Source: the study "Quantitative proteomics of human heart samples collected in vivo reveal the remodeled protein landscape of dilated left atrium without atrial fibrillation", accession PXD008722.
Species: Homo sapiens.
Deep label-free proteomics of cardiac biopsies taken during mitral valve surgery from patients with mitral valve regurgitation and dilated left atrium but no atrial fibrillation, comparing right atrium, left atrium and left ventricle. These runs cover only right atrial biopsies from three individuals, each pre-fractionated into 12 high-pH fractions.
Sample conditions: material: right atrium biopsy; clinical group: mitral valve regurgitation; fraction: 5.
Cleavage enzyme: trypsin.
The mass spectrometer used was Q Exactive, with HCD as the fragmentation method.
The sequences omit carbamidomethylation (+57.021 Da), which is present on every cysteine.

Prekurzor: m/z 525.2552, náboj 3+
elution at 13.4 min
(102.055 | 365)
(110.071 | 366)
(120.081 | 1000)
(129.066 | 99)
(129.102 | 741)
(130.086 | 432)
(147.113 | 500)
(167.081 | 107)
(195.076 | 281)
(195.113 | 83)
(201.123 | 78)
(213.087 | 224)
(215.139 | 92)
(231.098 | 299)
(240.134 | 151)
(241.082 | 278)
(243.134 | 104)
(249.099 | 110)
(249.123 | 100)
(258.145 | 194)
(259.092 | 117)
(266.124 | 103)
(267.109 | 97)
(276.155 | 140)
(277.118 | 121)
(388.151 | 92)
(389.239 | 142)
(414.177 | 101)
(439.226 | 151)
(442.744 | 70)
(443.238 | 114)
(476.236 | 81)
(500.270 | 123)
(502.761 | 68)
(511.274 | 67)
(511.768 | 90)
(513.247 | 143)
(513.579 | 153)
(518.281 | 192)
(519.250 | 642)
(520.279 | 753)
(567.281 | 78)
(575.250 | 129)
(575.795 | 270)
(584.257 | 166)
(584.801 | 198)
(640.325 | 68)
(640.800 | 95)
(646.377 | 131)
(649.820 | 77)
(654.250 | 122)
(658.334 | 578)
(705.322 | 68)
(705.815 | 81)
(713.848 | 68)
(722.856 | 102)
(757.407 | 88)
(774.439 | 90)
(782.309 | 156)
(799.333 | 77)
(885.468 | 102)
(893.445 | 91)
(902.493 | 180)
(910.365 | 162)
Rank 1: EEFEHQQKELEK, 0.99
Formula: C68H104N18O25
Intensity explained: 85%
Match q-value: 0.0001
From protein: Heat shock cognate 71 kDa protein (HSPA8, P11142)
Position in protein: 590-601
Species: Homo sapiens
Precursor neutral mass: 1572.744 Da
Residues whose order the peaks leave open: none
Assigned peaks: 147.113 = y1 | 276.155 = y2 | 389.239 = y3 | 518.281 = y4 | 646.377 = y5 | 774.439 = y6 | 902.493 = y7 | 520.279 = y8^2+ | 584.801 = y9^2+ | 658.334 = y10^2+ | 439.226 = y10^3+ | 722.856 = y11^2+ | 259.092 = b2 | 129.102 = y1-H2O | 130.086 = y1-NH3 | 258.145 = y2-H2O | 500.270 = y4-H2O | 757.407 = y6-NH3 | 885.468 = y7-NH3 | 442.744 = y7-H2O^2+ | 443.238 = y7-NH3^2+ | 511.274 = y8-H2O^2+ | 511.768 = y8-NH3^2+ | 575.795 = y9-H2O^2+ | 649.820 = y10-NH3^2+ | 713.848 = y11-H2O^2+ | 241.082 = b2-H2O | 388.151 = b3-H2O | 654.250 = b5-H2O | 782.309 = b6-H2O | 910.365 = b7-H2O | 584.257 = b9-H2O^2+ | 640.800 = b10-H2O^2+ | 705.322 = b11-H2O^2+ | 705.815 = b11-NH3^2+ | 102.055 = a1 | 231.098 = a2 | 519.250 = precursor-H2O^3+ | 215.139 = internal EL-CO | 243.134 = internal EL | 249.099 = internal EH-H2O | 249.123 = internal EF-CO | 266.124 = internal HQ | 267.109 = internal EH | 277.118 = internal EF | 414.177 = internal FEH | 110.071 = imm H | 120.081 = imm F